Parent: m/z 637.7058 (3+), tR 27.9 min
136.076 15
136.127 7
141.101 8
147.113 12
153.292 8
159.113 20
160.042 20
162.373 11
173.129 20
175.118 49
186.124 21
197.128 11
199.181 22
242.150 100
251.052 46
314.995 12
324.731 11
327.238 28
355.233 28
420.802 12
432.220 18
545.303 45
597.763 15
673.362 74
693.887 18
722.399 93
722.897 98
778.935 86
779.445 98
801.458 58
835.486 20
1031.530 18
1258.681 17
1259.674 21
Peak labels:
- 242.150: b3+
- 722.897: y13++ isotope
- 722.399: y13++
- 778.935: y14++
- 673.362: y5+
- 801.458: y6+
- 175.118: y1+
- 545.303: y4+
- 327.238: a4+
- 355.233: b4+
- 1259.674: y11+ isotope
- 186.124: internal-GK
- 835.486: y15++
- 693.887: y12++
- 432.220: y3+
- 1258.681: y11+
Suggested sequence: AGLIIGKGGETIKQLQER [confident, 99%]
Theoretical neutral mass: 1910.0949 Da; Intensity explained: 68%; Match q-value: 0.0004; Precursor neutral mass: 1910.096 Da

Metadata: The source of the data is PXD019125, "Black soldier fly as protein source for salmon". The sample was prepared from Salmo salar. The study tested how diets with graded levels of black soldier fly larvae meal or paste, replacing part of the protein of a fishmeal and plant protein control diet, affect gut health, immune response and the skin mucus proteome of pre-smolt Atlantic salmon. Seven diets (two controls, three larvae meal levels, two larvae paste levels) were fed to triplicate tanks for seven weeks, and skin mucus from three fish per diet was analysed by label-free proteomics. Sample conditions: material: skin mucus; time: 7 weeks of feeding. Protein digestion was performed with trypsin. Instrument = Q Exactive; fragmentation = HCD.